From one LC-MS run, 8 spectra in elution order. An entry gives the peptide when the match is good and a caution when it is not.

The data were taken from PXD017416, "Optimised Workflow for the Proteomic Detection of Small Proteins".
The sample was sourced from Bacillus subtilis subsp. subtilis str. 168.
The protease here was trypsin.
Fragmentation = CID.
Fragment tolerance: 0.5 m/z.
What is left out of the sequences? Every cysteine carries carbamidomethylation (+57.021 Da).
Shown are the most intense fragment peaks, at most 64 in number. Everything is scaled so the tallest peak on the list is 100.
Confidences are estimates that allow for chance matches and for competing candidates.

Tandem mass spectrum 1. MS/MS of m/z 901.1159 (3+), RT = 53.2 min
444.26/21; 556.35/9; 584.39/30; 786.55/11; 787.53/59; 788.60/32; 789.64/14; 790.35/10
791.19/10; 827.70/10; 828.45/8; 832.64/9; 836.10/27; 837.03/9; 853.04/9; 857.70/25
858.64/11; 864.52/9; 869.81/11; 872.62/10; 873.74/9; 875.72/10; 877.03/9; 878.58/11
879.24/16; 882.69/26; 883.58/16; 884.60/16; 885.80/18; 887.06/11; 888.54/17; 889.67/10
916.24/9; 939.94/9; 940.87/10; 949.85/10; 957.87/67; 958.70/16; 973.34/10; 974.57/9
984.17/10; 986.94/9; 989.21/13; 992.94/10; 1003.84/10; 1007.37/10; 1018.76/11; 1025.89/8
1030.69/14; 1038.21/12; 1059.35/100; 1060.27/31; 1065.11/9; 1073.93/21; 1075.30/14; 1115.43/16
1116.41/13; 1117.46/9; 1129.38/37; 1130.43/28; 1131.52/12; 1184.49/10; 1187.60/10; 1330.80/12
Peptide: GYLHLPELTEEKFLQDPFVPGDR via the M+1 peak (80%) / GYLHLPELTEEKFLQ[+0.9840]DPFVPGDR (10%)
A deamidated peptide is hard to tell from a heavier isotope of the unmodified one.
Matched peaks (best match):
444.26/21 = y4; 556.35/9 = none; 584.39/30 = b5; 786.55/11 = none; 787.53/59 = y7; 788.60/32 = y7 M+1; 789.64/14 = none; 790.35/10 = none
791.19/10 = none; 827.70/10 = none; 828.45/8 = none; 832.64/9 = none; 836.10/27 = b14++; 837.03/9 = none; 853.04/9 = none; 857.70/25 = none
858.64/11 = none; 864.52/9 = none; 869.81/11 = none; 872.62/10 = none; 873.74/9 = none; 875.72/10 = none; 877.03/9 = none; 878.58/11 = none
879.24/16 = none; 882.69/26 = none; 883.58/16 = none; 884.60/16 = none; 885.80/18 = none; 887.06/11 = none; 888.54/17 = none; 889.67/10 = none
916.24/9 = none; 939.94/9 = none; 940.87/10 = none; 949.85/10 = none; 957.87/67 = b16++; 958.70/16 = none; 973.34/10 = none; 974.57/9 = none
984.17/10 = none; 986.94/9 = none; 989.21/13 = none; 992.94/10 = none; 1003.84/10 = none; 1007.37/10 = none; 1018.76/11 = none; 1025.89/8 = none
1030.69/14 = y9; 1038.21/12 = none; 1059.35/100 = y18++; 1060.27/31 = none; 1065.11/9 = none; 1073.93/21 = none; 1075.30/14 = none; 1115.43/16 = none
1116.41/13 = none; 1117.46/9 = none; 1129.38/37 = b19++; 1130.43/28 = none; 1131.52/12 = none; 1184.49/10 = y20++; 1187.60/10 = none; 1330.80/12 = none

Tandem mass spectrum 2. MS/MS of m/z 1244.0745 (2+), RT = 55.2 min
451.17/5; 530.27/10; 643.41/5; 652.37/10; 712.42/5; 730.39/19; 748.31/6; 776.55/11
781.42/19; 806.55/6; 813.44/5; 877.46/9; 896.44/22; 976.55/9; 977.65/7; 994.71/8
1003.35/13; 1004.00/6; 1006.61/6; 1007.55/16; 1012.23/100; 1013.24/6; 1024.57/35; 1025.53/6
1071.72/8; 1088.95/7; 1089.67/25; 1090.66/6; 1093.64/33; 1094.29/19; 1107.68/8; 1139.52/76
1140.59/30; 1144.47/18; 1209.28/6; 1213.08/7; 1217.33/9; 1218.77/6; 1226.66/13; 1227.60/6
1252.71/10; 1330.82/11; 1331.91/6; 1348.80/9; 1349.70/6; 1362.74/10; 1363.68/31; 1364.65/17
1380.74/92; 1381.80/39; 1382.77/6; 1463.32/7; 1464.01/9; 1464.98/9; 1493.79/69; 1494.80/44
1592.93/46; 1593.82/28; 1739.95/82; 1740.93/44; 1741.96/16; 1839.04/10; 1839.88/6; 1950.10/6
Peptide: AETYPSVFVIQLDQDENSFER (99%)
Matched peaks:
451.17/5 = none; 530.27/10 = none; 643.41/5 = none; 652.37/10 = y5; 712.42/5 = none; 730.39/19 = b7-H2O; 748.31/6 = b7; 776.55/11 = none
781.42/19 = y6; 806.55/6 = none; 813.44/5 = none; 877.46/9 = b8-H2O; 896.44/22 = y7; 976.55/9 = b9-H2O; 977.65/7 = b9-H2O M+1; 994.71/8 = b9
1003.35/13 = none; 1004.00/6 = none; 1006.61/6 = y8-H2O; 1007.55/16 = y8-NH3; 1012.23/100 = y17++; 1013.24/6 = none; 1024.57/35 = y8; 1025.53/6 = y8 M+1
1071.72/8 = none; 1088.95/7 = none; 1089.67/25 = b10-H2O; 1090.66/6 = none; 1093.64/33 = y18++; 1094.29/19 = none; 1107.68/8 = b10; 1139.52/76 = y9
1140.59/30 = y9 M+1; 1144.47/18 = y19++; 1209.28/6 = none; 1213.08/7 = none; 1217.33/9 = none; 1218.77/6 = b11-NH3; 1226.66/13 = none; 1227.60/6 = none
1252.71/10 = y10; 1330.82/11 = b12-H2O; 1331.91/6 = none; 1348.80/9 = b12; 1349.70/6 = b12 M+1; 1362.74/10 = y11-H2O; 1363.68/31 = y11-NH3; 1364.65/17 = y11-NH3 M+1
1380.74/92 = y11; 1381.80/39 = y11 M+1; 1382.77/6 = none; 1463.32/7 = none; 1464.01/9 = b13; 1464.98/9 = b13 M+1; 1493.79/69 = y12; 1494.80/44 = y12 M+1
1592.93/46 = y13; 1593.82/28 = y13 M+1; 1739.95/82 = y14; 1740.93/44 = y14 M+1; 1741.96/16 = none; 1839.04/10 = y15; 1839.88/6 = y15 M+1; 1950.10/6 = b17

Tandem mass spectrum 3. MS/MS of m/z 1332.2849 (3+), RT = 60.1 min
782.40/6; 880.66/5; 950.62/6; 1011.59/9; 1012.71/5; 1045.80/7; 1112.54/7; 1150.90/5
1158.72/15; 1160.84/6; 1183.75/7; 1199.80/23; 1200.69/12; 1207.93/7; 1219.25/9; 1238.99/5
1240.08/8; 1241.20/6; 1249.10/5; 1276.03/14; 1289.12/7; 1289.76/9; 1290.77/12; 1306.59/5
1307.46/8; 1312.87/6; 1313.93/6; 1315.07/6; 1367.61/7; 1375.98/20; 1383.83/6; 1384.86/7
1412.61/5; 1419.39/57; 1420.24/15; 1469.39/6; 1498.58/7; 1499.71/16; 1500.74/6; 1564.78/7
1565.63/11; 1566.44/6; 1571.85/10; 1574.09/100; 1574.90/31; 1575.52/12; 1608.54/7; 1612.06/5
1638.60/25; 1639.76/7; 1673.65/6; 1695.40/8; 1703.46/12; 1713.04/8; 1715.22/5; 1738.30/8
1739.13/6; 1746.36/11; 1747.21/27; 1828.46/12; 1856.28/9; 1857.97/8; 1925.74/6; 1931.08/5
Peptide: GILGYSEEPLVSGDYN[+0.9840]GNKNSSTIDALSTMVMEGSMVK (50%) / GILGYSEEPLVSGDYNGNKN[+0.9840]SSTIDALSTMVMEGSMVK (20%) / GILGYSEEPLVSGDYNGN[+0.9840]KNSSTIDALSTMVMEGSMVK (15%)
These differ only in where the modification sits.
Matched peaks (best match):
782.40/6 = none; 880.66/5 = y8; 950.62/6 = none; 1011.59/9 = y9; 1012.71/5 = y9 M+1; 1045.80/7 = none; 1112.54/7 = y10; 1150.90/5 = y22++
1158.72/15 = b11; 1160.84/6 = none; 1183.75/7 = b23-H2O++; 1199.80/23 = y11 or y23-NH3++; 1200.69/12 = none; 1207.93/7 = none; 1219.25/9 = y34+++; 1238.99/5 = none
1240.08/8 = none; 1241.20/6 = none; 1249.10/5 = b24++; 1276.03/14 = y36+++; 1289.12/7 = none; 1289.76/9 = y24++; 1290.77/12 = none; 1306.59/5 = b25++
1307.46/8 = none; 1312.87/6 = y12; 1313.93/6 = none; 1315.07/6 = none; 1367.61/7 = none; 1375.98/20 = y26++; 1383.83/6 = y13; 1384.86/7 = none
1412.61/5 = none; 1419.39/57 = y27++; 1420.24/15 = none; 1469.39/6 = none; 1498.58/7 = none; 1499.71/16 = none; 1500.74/6 = none; 1564.78/7 = none
1565.63/11 = none; 1566.44/6 = none; 1571.85/10 = none; 1574.09/100 = y30++; 1574.90/31 = none; 1575.52/12 = none; 1608.54/7 = none; 1612.06/5 = y15
1638.60/25 = y31++; 1639.76/7 = none; 1673.65/6 = b32++; 1695.40/8 = none; 1703.46/12 = none; 1713.04/8 = y16; 1715.22/5 = none; 1738.30/8 = none
1739.13/6 = none; 1746.36/11 = y33++; 1747.21/27 = none; 1828.46/12 = none; 1856.28/9 = y35++; 1857.97/8 = none; 1925.74/6 = none; 1931.08/5 = none

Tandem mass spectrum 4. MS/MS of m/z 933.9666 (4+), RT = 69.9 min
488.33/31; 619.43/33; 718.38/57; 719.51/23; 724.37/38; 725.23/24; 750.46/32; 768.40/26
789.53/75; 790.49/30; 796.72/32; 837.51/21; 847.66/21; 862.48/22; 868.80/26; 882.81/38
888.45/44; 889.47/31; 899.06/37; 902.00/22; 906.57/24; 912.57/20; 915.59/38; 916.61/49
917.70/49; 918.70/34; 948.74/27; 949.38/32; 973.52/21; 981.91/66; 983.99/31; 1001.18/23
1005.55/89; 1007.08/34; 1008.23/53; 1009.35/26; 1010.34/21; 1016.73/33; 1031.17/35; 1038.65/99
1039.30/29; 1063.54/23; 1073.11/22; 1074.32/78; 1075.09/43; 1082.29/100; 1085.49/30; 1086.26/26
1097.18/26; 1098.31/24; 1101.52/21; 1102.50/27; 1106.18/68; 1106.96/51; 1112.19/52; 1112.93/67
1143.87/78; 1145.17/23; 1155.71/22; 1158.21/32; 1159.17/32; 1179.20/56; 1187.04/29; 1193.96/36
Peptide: GMAEMQKGGVIMDVINAEQAKIAEEAGAVAVMALER via the M+2 peak (80%) / GMAEMQKGGVIMDVIN[+0.9840]AEQAKIAEEAGAVAVMALER via the M+1 peak (5%)
A deamidated peptide is hard to tell from a heavier isotope of the unmodified one.
Matched peaks (best match):
488.33/31 = y4; 619.43/33 = y5; 718.38/57 = y6; 719.51/23 = y6 M+1; 724.37/38 = b14++ or y21+++; 725.23/24 = none; 750.46/32 = none; 768.40/26 = none
789.53/75 = y7; 790.49/30 = y7 M+1; 796.72/32 = none; 837.51/21 = none; 847.66/21 = none; 862.48/22 = none; 868.80/26 = none; 882.81/38 = none
888.45/44 = y8; 889.47/31 = y8 M+1; 899.06/37 = none; 902.00/22 = none; 906.57/24 = none; 912.57/20 = none; 915.59/38 = none; 916.61/49 = none
917.70/49 = none; 918.70/34 = none; 948.74/27 = b28+++; 949.38/32 = none; 973.52/21 = none; 981.91/66 = none; 983.99/31 = none; 1001.18/23 = none
1005.55/89 = none; 1007.08/34 = none; 1008.23/53 = none; 1009.35/26 = none; 1010.34/21 = none; 1016.73/33 = y10; 1031.17/35 = none; 1038.65/99 = none
1039.30/29 = none; 1063.54/23 = none; 1073.11/22 = none; 1074.32/78 = none; 1075.09/43 = none; 1082.29/100 = none; 1085.49/30 = none; 1086.26/26 = none
1097.18/26 = none; 1098.31/24 = none; 1101.52/21 = b21++; 1102.50/27 = b11; 1106.18/68 = none; 1106.96/51 = none; 1112.19/52 = none; 1112.93/67 = none
1143.87/78 = none; 1145.17/23 = none; 1155.71/22 = none; 1158.21/32 = b22++ or y33+++; 1159.17/32 = none; 1179.20/56 = none; 1187.04/29 = none; 1193.96/36 = b23++

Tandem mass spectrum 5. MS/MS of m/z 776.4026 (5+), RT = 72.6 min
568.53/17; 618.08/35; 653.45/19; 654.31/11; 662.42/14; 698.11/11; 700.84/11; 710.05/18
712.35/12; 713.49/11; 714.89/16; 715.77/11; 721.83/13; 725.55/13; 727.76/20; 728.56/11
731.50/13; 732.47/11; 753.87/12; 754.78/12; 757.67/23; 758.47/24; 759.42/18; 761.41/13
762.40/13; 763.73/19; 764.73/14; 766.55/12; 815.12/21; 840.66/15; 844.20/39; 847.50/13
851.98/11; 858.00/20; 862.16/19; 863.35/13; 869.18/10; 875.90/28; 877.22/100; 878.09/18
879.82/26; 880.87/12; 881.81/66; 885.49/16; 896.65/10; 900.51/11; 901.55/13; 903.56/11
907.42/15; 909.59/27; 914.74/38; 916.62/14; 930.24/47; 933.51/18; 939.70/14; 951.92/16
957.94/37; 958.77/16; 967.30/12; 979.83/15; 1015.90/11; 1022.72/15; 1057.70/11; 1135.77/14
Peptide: VPTPNVSLVDLVAELNQEVTAEEVNAALKEAAEGDLK via the M+2 peak (35%) / VPTPNVSLVDLVAELNQEVTAEEVN[+0.9840]AALKEAAEGDLK via the M+1 peak (20%) / VPTPNVSLVDLVAELN[+0.9840]QEVTAEEVNAALKEAAEGDLK via the M+1 peak (15%)
A deamidated peptide is hard to tell from a heavier isotope of the unmodified one.
Matched peaks (best match):
568.53/17 = none; 618.08/35 = b12++; 653.45/19 = none; 654.31/11 = none; 662.42/14 = none; 698.11/11 = none; 700.84/11 = none; 710.05/18 = none
712.35/12 = none; 713.49/11 = none; 714.89/16 = none; 715.77/11 = none; 721.83/13 = none; 725.55/13 = none; 727.76/20 = none; 728.56/11 = none
731.50/13 = none; 732.47/11 = none; 753.87/12 = none; 754.78/12 = none; 757.67/23 = none; 758.47/24 = none; 759.42/18 = none; 761.41/13 = none
762.40/13 = none; 763.73/19 = none; 764.73/14 = none; 766.55/12 = none; 815.12/21 = none; 840.66/15 = none; 844.20/39 = y16++; 847.50/13 = none
851.98/11 = none; 858.00/20 = none; 862.16/19 = none; 863.35/13 = none; 869.18/10 = none; 875.90/28 = none; 877.22/100 = none; 878.09/18 = none
879.82/26 = none; 880.87/12 = none; 881.81/66 = y25+++; 885.49/16 = none; 896.65/10 = none; 900.51/11 = none; 901.55/13 = none; 903.56/11 = none
907.42/15 = b9; 909.59/27 = none; 914.74/38 = y26+++; 916.62/14 = none; 930.24/47 = y18++; 933.51/18 = none; 939.70/14 = none; 951.92/16 = none
957.94/37 = none; 958.77/16 = none; 967.30/12 = none; 979.83/15 = y19++; 1015.90/11 = none; 1022.72/15 = none; 1057.70/11 = none; 1135.77/14 = b11

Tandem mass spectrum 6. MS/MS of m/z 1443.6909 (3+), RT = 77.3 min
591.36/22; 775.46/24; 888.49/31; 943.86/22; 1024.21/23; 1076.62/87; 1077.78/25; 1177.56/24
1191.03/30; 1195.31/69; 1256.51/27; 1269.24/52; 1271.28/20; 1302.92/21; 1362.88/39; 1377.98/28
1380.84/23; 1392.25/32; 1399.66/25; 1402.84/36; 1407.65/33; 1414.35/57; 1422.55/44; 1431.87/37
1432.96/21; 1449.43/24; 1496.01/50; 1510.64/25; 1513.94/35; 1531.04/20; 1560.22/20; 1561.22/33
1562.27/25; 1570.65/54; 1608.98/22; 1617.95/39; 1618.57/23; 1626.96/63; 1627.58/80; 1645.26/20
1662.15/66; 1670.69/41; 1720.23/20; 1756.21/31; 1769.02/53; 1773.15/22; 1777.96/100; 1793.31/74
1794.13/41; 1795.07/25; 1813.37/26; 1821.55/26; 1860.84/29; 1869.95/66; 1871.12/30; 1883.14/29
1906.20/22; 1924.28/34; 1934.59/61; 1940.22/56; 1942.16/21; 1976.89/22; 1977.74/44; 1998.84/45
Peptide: TTDVTGIIHLPEGVEMVM[+15.9949]PGDN[+0.9840]TEMNVELISTIAIEEGTR (50%) / TTDVTGIIHLPEGVEM[+15.9949]VMPGDN[+0.9840]TEMNVELISTIAIEEGTR (15%) / TTDVTGIIHLPEGVEMVMPGDN[+0.9840]TEM[+15.9949]NVELISTIAIEEGTR (10%) / TTDVTGIIHLPEGVEMVM[+15.9949]PGDNTEMN[+0.9840]VELISTIAIEEGTR (5%)
These differ only in where the modification sits.
Matched peaks (best match):
591.36/22 = y5; 775.46/24 = y7; 888.49/31 = y8; 943.86/22 = none; 1024.21/23 = none; 1076.62/87 = y10; 1077.78/25 = y10 M+1; 1177.56/24 = none
1191.03/30 = none; 1195.31/69 = none; 1256.51/27 = none; 1269.24/52 = y23++; 1271.28/20 = none; 1302.92/21 = y12; 1362.88/39 = none; 1377.98/28 = none
1380.84/23 = none; 1392.25/32 = none; 1399.66/25 = none; 1402.84/36 = none; 1407.65/33 = none; 1414.35/57 = none; 1422.55/44 = none; 1431.87/37 = y13
1432.96/21 = y13 M+1; 1449.43/24 = none; 1496.01/50 = none; 1510.64/25 = none; 1513.94/35 = none; 1531.04/20 = y14; 1560.22/20 = none; 1561.22/33 = none
1562.27/25 = none; 1570.65/54 = b29++; 1608.98/22 = none; 1617.95/39 = none; 1618.57/23 = b30-H2O++; 1626.96/63 = none; 1627.58/80 = b30++; 1645.26/20 = y15
1662.15/66 = b31-H2O++; 1670.69/41 = b31++; 1720.23/20 = none; 1756.21/31 = none; 1769.02/53 = none; 1773.15/22 = none; 1777.96/100 = b33++; 1793.31/74 = none
1794.13/41 = none; 1795.07/25 = none; 1813.37/26 = b34++; 1821.55/26 = y33++; 1860.84/29 = none; 1869.95/66 = b35++; 1871.12/30 = none; 1883.14/29 = none
1906.20/22 = none; 1924.28/34 = none; 1934.59/61 = b36++; 1940.22/56 = b18; 1942.16/21 = none; 1976.89/22 = none; 1977.74/44 = none; 1998.84/45 = none

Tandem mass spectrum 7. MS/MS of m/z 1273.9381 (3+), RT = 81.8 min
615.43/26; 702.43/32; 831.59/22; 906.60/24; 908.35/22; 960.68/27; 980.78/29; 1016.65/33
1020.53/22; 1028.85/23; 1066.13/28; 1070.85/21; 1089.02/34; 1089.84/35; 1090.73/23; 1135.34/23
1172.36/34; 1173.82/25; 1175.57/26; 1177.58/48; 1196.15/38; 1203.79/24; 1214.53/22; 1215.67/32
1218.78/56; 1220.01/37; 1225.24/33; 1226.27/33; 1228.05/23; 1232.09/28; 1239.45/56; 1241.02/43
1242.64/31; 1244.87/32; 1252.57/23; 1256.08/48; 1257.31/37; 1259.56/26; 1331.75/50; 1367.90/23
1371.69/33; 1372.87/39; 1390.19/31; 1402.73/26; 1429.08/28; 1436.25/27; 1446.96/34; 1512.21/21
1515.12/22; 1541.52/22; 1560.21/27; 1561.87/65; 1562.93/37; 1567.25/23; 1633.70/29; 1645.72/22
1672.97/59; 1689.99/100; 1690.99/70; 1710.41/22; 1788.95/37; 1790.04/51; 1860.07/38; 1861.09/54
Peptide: EQGSPKYLLAN[+0.9840]GLGSDTDIAVQDDIEEEESLDIVR (60%) / EQ[+0.9840]GSPKYLLANGLGSDTDIAVQDDIEEEESLDIVR (10%)
These differ only in where the modification sits.
Matched peaks (best match):
615.43/26 = y5; 702.43/32 = y6; 831.59/22 = y7; 906.60/24 = none; 908.35/22 = none; 960.68/27 = y8; 980.78/29 = none; 1016.65/33 = b9 or b20++
1020.53/22 = none; 1028.85/23 = none; 1066.13/28 = b21++; 1070.85/21 = b10-NH3; 1089.02/34 = none; 1089.84/35 = y9; 1090.73/23 = y9 M+1; 1135.34/23 = none
1172.36/34 = none; 1173.82/25 = none; 1175.57/26 = none; 1177.58/48 = none; 1196.15/38 = y21++; 1203.79/24 = none; 1214.53/22 = none; 1215.67/32 = none
1218.78/56 = y10; 1220.01/37 = none; 1225.24/33 = none; 1226.27/33 = none; 1228.05/23 = none; 1232.09/28 = none; 1239.45/56 = none; 1241.02/43 = none
1242.64/31 = none; 1244.87/32 = none; 1252.57/23 = none; 1256.08/48 = none; 1257.31/37 = none; 1259.56/26 = b12; 1331.75/50 = y11; 1367.90/23 = none
1371.69/33 = none; 1372.87/39 = b13; 1390.19/31 = none; 1402.73/26 = y26++; 1429.08/28 = none; 1436.25/27 = none; 1446.96/34 = y12; 1512.21/21 = none
1515.12/22 = none; 1541.52/22 = none; 1560.21/27 = b29++; 1561.87/65 = y13; 1562.93/37 = y13 M+1; 1567.25/23 = none; 1633.70/29 = none; 1645.72/22 = none
1672.97/59 = none; 1689.99/100 = y14; 1690.99/70 = y14 M+1; 1710.41/22 = none; 1788.95/37 = y15; 1790.04/51 = y15 M+1; 1860.07/38 = y16; 1861.09/54 = none

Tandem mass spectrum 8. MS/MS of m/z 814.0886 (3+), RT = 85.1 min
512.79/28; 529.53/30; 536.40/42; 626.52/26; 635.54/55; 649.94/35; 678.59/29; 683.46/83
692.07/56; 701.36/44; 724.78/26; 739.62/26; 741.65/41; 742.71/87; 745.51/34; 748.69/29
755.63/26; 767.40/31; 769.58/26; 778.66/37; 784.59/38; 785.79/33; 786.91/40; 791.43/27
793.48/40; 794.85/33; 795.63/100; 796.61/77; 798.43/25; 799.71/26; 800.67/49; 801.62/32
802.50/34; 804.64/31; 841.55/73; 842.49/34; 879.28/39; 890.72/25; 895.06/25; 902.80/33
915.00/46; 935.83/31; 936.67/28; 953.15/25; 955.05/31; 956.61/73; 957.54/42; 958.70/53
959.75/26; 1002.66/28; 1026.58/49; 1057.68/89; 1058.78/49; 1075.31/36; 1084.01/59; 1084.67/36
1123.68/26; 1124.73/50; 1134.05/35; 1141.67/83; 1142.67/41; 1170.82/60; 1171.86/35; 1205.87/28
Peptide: FIVSGHGIFVIQGQDGTFFDVR via the M+1 peak (50%) / FIVSGHGIFVIQ[+0.9840]GKDGTFFDVR (15%) / FIVSGHGIFVIQGKDGTFFDVR via the M+1 peak (5%)
Matched peaks (best match):
512.79/28 = none; 529.53/30 = b10++; 536.40/42 = y4; 626.52/26 = y11-H2O++; 635.54/55 = y11++; 649.94/35 = b12++; 678.59/29 = b13++; 683.46/83 = y5
692.07/56 = y12++; 701.36/44 = none; 724.78/26 = none; 739.62/26 = none; 741.65/41 = y13++; 742.71/87 = b14++; 745.51/34 = none; 748.69/29 = none
755.63/26 = none; 767.40/31 = none; 769.58/26 = none; 778.66/37 = none; 784.59/38 = y6; 785.79/33 = none; 786.91/40 = none; 791.43/27 = none
793.48/40 = none; 794.85/33 = none; 795.63/100 = none; 796.61/77 = none; 798.43/25 = none; 799.71/26 = none; 800.67/49 = none; 801.62/32 = none
802.50/34 = none; 804.64/31 = none; 841.55/73 = y7; 842.49/34 = y7 M+1; 879.28/39 = b17++; 890.72/25 = none; 895.06/25 = none; 902.80/33 = none
915.00/46 = none; 935.83/31 = none; 936.67/28 = none; 953.15/25 = none; 955.05/31 = none; 956.61/73 = y8; 957.54/42 = y8 M+1; 958.70/53 = b9
959.75/26 = b9 M+1; 1002.66/28 = none; 1026.58/49 = none; 1057.68/89 = b10; 1058.78/49 = b10 M+1; 1075.31/36 = none; 1084.01/59 = none; 1084.67/36 = y9
1123.68/26 = y10-H2O; 1124.73/50 = none; 1134.05/35 = none; 1141.67/83 = y10; 1142.67/41 = y10 M+1; 1170.82/60 = b11; 1171.86/35 = b11 M+1; 1205.87/28 = none